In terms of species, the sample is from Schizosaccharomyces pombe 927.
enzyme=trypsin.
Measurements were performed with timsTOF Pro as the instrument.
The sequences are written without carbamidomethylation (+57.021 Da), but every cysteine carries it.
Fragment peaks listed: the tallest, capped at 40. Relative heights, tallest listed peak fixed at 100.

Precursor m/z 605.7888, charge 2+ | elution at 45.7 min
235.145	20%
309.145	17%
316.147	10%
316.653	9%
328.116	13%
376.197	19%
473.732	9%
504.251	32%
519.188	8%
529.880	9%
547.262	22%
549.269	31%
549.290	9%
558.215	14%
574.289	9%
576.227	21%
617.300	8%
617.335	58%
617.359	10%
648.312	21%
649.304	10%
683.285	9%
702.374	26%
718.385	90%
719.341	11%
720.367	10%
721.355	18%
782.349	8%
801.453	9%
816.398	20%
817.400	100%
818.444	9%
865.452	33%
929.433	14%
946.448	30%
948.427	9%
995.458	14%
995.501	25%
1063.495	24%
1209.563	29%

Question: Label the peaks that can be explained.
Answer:
718.39 y6+
617.34 y5+
865.45 y7+
504.25 y4+
576.23 b5-H2O+
376.20 y3+
328.12 b3-H2O+

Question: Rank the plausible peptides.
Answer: ESEFTLQSNR (prob. 0.99)

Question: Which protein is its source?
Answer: Uncharacterized protein C106.19 (SPBC106.19, Q10340), residues 418 to 427.

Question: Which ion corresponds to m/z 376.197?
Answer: Ion: y3+. m/z: 376.197. Corresponds to the last 3 residues (SNR), charge 1+.

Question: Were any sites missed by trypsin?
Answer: Zero.